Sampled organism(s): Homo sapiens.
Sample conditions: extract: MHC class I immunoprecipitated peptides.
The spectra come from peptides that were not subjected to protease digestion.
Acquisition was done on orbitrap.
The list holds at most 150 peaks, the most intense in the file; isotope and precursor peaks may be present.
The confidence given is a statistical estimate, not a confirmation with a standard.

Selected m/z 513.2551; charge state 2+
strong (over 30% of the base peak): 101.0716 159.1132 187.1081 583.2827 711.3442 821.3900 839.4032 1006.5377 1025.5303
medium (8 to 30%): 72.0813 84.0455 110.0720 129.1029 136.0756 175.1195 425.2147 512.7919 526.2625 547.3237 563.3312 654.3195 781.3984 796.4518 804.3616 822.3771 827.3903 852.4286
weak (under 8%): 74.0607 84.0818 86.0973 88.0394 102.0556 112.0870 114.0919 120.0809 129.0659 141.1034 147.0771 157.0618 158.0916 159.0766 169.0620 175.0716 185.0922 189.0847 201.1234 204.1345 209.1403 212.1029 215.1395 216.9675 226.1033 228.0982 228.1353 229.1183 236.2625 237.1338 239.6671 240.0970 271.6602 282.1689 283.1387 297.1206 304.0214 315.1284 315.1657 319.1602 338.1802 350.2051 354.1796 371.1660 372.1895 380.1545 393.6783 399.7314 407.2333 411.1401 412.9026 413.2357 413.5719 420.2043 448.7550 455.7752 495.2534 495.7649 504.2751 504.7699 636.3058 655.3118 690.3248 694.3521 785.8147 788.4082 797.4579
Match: SVQGAGTSYR, probability 0.99
Error: +1.8 ppm
Backbone bonds with an ion: 8 of 9
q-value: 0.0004
Organism: Homo sapiens
Order not shown by the fragments: S1-V2
Peak identities: [(72.0813, "Imm-V"), (74.0607, "Imm-T"), (84.0455, "Imm-Q-NH3"), (101.0716, "Imm-Q"), (112.0870, "Imm-R-NH3"), (129.0659, "int GA"), (136.0756, "Imm-Y"), (158.0916, "y1-NH3"), (159.0766, "int GT"), (159.1132, "a2"), (175.1195, "y1"), (187.1081, "b2"), (228.1353, "int VQ"), (283.1387, "y5-H2O++"), (315.1657, "b3"), (338.1802, "y2"), (354.1796, "b4-H2O"), (372.1895, "b4"), (420.2043, "y8++"), (425.2147, "y3"), (526.2625, "y4"), (583.2827, "y5"), (636.3058, "y6-H2O"), (654.3195, "y6"), (711.3442, "y7"), (821.3900, "y8-H2O"), (822.3771, "y8-NH3"), (839.4032, "y8")]